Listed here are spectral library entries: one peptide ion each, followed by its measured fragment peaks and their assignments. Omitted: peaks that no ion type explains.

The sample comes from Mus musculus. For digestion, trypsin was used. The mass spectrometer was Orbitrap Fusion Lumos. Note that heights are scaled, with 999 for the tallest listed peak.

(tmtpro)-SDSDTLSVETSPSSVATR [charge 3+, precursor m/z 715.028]
175.118   254 <y1>; 305.214   220 <intact tag>; 507.272   271 <b2>; 594.305   122 <b3>; 620.334   178 <y6>; 709.331   999 <b4>
717.388   768 <y7>; 792.368   475 <b5-H2O>; 804.420   322 <y8>; 810.379   641 <b5>; 905.466   598 <y9>; 992.483   498 <b7-H2O>
1010.493   131 <b7>; 1016.496   224 <y10-H2O>; 1034.508   509 <y10>
Confidence: confident

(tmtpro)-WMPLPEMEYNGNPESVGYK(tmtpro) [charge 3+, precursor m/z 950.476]
136.075   236 <imm(Y)>; 159.091   116 <imm(W)>; 199.107   210 <internal-PE-CO>; 227.102   428 <internal-PE>; 305.214   428 <intact tag>; 451.319   999 <y1>
463.298   172 <a1>; 487.185   133 <internal-PEME>; 491.293   526 <b1>; 614.381   154 <y2>; 622.333   774 <b2>; 671.403   705 <y3>
770.470   122 <y4>; 804.476   259 <a4>; 832.470   920 <b4>; 857.503   118 <y5>; 1058.564   153 <b6>; 1083.598   156 <y7>
Confidence: confident